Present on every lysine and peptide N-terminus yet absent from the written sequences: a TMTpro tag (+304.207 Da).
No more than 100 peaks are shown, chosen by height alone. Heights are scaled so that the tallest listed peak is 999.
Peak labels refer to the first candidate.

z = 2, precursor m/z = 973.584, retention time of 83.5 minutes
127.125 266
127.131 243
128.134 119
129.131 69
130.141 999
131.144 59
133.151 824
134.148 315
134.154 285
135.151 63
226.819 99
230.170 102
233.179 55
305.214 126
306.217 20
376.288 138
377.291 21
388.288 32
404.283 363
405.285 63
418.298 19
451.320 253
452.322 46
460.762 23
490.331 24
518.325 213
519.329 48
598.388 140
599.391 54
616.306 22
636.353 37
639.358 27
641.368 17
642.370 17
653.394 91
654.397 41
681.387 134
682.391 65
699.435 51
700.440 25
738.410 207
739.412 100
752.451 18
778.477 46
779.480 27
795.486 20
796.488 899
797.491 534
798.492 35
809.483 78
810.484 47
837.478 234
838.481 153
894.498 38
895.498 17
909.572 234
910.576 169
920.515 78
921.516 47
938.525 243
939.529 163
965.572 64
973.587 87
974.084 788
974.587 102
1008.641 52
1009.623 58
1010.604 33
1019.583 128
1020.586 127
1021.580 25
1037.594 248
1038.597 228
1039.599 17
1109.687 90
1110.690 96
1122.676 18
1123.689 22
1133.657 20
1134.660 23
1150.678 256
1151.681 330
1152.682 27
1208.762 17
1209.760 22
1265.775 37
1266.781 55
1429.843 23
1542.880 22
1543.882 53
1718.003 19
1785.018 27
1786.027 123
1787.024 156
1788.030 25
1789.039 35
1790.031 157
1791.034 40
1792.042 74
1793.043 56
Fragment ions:
m/z 451.320: y1 +K
m/z 598.388: y2 +F
m/z 699.435: y3 +T
m/z 796.488: y4 +P
m/z 909.572: y5 +L
m/z 1008.641: y6 +V
m/z 1109.687: y7 +T
m/z 1208.762: y8 +V
m/z 1265.775: y9 +G
m/z 1542.880: y11 +NY
m/z 404.283: b1 +V
m/z 518.325: b2 +N
m/z 681.387: b3 +Y
m/z 738.410: b4 +G
m/z 837.478: b5 +V
m/z 938.525: b6 +T
m/z 1037.594: b7 +V
m/z 1150.678: b8 +L
m/z 778.477: y4-18
m/z 920.515: b6-18
m/z 1019.583: b7-18
m/z 1133.657: b8-17
m/z 376.288: a1
m/z 490.331: a2
m/z 653.394: a3
m/z 809.483: a5
m/z 1122.676: a8
m/z 973.587: p^2
m/z 305.214: whole tag
m/z 127.125: reporter
m/z 127.131: reporter
m/z 128.134: reporter
m/z 129.131: reporter
m/z 130.141: reporter
m/z 131.144: reporter
m/z 133.151: reporter
m/z 134.148: reporter
m/z 134.154: reporter
m/z 135.151: reporter
m/z 306.217: whole tag iso1
m/z 377.291: a1 iso1
m/z 405.285: b1 iso1
m/z 452.322: y1 iso1
m/z 519.329: b2 iso1
m/z 599.391: y2 iso1
m/z 654.397: a3 iso1
m/z 682.391: b3 iso1
m/z 700.440: y3 iso1
m/z 739.412: b4 iso1
m/z 779.480: y4-18 iso1
m/z 797.491: y4 iso1
m/z 798.492: y4 iso2
m/z 810.484: a5 iso1
m/z 838.481: b5 iso1
m/z 910.576: y5 iso1
m/z 921.516: b6-18 iso1
m/z 939.529: b6 iso1
m/z 1020.586: b7-18 iso1
m/z 1021.580: b7-18 iso2
m/z 1038.597: b7 iso1
m/z 1039.599: b7 iso2
m/z 1110.690: y7 iso1
m/z 1123.689: a8 iso1
m/z 1134.660: b8-17 iso1
m/z 1151.681: b8 iso1
m/z 1152.682: b8 iso2
m/z 1209.760: y8 iso1
m/z 1266.781: y9 iso1
Proposed peptide: VNYGVTVLPTFK
Estimated probability: 0.99
Alternative assignments: none
Modified residues: only the fixed ones
Molecular formula: C80[13C]14H150N16[15N]4O23
Intensity explained: 81%
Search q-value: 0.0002
Source protein: Maltose/maltodextrin-binding periplasmic protein (malE, P0AEX9)
Residues: 266-277
Precursor neutral mass: 1945.153 Da
Order not shown by the fragments: none

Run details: organism=Bdellovibrio bacteriovorus HD100. Conditions of this sample: strain: HD100 and K-12 MG1655; material: cell pellet; genotype: wild type; medium: Ca/HEPES buffer. The peptides come from proteins digested with trypsin. The spectra were recorded on Orbitrap Fusion Lumos.